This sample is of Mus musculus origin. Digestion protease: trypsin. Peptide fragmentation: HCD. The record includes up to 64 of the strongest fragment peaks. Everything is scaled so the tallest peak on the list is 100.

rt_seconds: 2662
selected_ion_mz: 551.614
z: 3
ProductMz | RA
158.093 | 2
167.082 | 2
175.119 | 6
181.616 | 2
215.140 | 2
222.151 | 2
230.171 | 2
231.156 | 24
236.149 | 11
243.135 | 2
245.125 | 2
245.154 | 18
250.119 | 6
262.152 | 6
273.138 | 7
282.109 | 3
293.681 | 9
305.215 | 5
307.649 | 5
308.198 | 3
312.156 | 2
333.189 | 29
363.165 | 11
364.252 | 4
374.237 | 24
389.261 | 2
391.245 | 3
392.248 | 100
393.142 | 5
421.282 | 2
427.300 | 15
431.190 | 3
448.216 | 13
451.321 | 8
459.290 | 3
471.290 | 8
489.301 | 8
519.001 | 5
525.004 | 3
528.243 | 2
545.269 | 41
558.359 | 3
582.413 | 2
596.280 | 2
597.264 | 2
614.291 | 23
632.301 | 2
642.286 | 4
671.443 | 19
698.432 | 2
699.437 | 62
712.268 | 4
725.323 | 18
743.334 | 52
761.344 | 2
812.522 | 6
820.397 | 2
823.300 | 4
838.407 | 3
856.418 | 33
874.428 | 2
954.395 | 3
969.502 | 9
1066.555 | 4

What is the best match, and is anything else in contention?
1) [TMTpro]-SPPLLES[Phospho]PDASR: 99%

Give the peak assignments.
{"158.093": "y1-NH3", "175.119": "y1", "215.140": "internal LE-CO", "243.135": "internal LE", "245.125": "y2-NH3", "262.152": "y2", "273.138": "y5++", "305.215": "whole tag", "307.649": "y6-H3PO4++", "308.198": "internal PPL", "333.189": "y3", "364.252": "a1", "392.248": "b1", "421.282": "internal PPLL", "431.190": "y4-NH3", "448.216": "y4", "471.290": "b2-H2O", "489.301": "b2", "528.243": "y5-NH3", "545.269": "y5", "558.359": "a3", "614.291": "y6-H3PO4", "671.443": "a4", "699.437": "b4", "712.268": "y6", "743.334": "y7-H3PO4", "812.522": "b5", "823.300": "y7-H2O", "856.418": "y8-H3PO4", "954.395": "y8", "969.502": "y9-H3PO4", "1066.555": "y10-H3PO4"}

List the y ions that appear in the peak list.
y1, y2, y3, y4, y5, y6 and y8.

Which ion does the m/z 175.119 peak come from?
At m/z 175.119 the ion is y1, which denotes the last residue (R), charge 1+.

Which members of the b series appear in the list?
b1, b2, b4 and b5.